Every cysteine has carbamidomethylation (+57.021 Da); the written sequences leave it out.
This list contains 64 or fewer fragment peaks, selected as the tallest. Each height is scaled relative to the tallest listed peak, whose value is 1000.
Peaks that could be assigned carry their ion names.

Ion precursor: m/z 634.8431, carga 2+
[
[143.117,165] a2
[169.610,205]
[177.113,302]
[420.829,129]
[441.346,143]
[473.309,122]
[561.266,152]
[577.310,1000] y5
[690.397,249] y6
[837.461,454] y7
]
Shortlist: {"GINFFLPAFSR": 0.90}
Error: +0.2 ppm | Matched intensity: 64% | Cleavages seen: 3 of 10 | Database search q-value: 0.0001 | Stretches of unproven order: G1-F4, P7-R11

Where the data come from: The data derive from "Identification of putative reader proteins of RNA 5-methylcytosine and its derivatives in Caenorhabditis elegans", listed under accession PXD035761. Sampled organism(s): Caenorhabditis elegans. Experimental condition: material: whole worm lysate, RNA bait pulldown; time: gravid adult; medium: NGM plates with E. coli HB101. Proteins were proteolysed with trypsin. Analysis was carried out on Q Exactive. Note that fragments of known charge are reported as if singly charged.